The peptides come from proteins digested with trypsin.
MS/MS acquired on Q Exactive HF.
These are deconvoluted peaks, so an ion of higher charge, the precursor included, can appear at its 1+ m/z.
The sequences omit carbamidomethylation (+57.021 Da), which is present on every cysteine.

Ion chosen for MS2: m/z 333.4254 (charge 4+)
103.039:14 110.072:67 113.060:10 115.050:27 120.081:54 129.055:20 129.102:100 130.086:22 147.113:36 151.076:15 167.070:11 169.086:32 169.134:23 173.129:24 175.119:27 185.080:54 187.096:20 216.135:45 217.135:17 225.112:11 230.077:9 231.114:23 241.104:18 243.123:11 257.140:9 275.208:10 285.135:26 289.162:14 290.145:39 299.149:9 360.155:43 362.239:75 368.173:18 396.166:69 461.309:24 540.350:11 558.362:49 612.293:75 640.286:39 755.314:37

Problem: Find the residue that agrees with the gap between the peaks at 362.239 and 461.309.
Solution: The match is valine (V): gap 99.070, residue mass 99.068.

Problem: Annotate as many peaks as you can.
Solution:
y(1) 147.11
y(2) 275.21
y(3) 362.24
y(4) 461.31
y(5) 558.36
y(1)-H2O 129.10
y(1)-NH3 130.09
y(5)-H2O 540.35
b(3)-H2O 396.17
b(5)-H2O 640.29
b(6)-H2O 755.31
internal-PFD 360.16
immonium H 110.07
immonium F 120.08

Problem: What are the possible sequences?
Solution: EFHPFDPVSKK
Reliability: firm, 99%

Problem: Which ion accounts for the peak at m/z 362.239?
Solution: The peak at m/z 362.239 is y(3): the last 3 residues (SKK), charge 1+.

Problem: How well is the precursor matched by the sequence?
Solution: That is an error of +0.6 ppm, since the calculated m/z is 333.4252.